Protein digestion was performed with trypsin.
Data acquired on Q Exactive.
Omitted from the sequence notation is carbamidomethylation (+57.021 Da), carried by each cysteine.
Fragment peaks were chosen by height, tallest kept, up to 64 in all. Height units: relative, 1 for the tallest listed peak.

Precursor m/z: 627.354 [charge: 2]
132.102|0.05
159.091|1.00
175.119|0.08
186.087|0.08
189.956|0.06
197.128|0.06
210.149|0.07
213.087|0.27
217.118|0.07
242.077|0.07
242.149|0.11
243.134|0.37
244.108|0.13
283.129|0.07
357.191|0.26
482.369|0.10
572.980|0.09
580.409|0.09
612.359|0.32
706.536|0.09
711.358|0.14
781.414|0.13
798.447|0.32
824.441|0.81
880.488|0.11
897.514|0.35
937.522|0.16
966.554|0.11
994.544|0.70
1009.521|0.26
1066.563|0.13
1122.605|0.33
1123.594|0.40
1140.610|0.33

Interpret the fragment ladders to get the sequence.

Precursor m/z 627.354 at 2+ works out to 1252.693 Da neutral mass.

Stepping through the y ions from the C-terminus, beginning from water plus a proton (19.018):
y1 132.102: +113.084 = L/I
y? 798.447: +666.345 = an open gap
y? 897.514: +99.067 = V
y? 1140.610: +243.096 = a gap consistent with D + Q, or E + N, or G + W
Step from the final y ion to the whole peptide (MH+): 113.09 = L/I

Here is the b series, read from the N-terminus and starting from a proton (1.007):
b? 357.191: +356.184 = an open gap
b? 612.359: +255.168 = a gap consistent with R + V
b? 824.441: +212.082 = a gap consistent with D + P
b? 937.522: +113.081 = L/I
b? 994.544: +57.022 = G
b? 1122.605: +128.061 = Q
Going from the last b ion to the whole peptide (MH+ minus water): 113.09 = L/I

Across the two ladders, b 612.359 to the complement of y 798.447: 156.10 = R

Together the steps give L(243.096 Da)VR(212.082 Da)LGQL, with each open stretch written as its mass. Mass does not tell L from I, so L stands for either.

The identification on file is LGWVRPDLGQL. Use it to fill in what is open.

Gap 243.096 -> GW (243.101)
Gap 212.082 -> PD (212.080)
The whole peptide comes to 1252.693 Da, against 1252.693 measured.

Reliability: 0.99
Ion assignments:
* 132.10 = y1
* 798.45 = y7
* 897.51 = y8
* 1140.61 = y10
* 357.19 = b3
* 612.36 = b5
* 824.44 = b7
* 937.52 = b8
* 994.54 = b9
* 1122.61 = b10
* 242.15 = y2-H2O
* 243.13 = y2-NH3
* 781.41 = y7-NH3
* 880.49 = y8-NH3
* 1066.56 = y9-NH3
* 1123.59 = y10-NH3
* 966.55 = a9
* 186.09 = int. GQ
* 213.09 = int. PD
* 244.11 = int. GW
* 159.09 = W immonium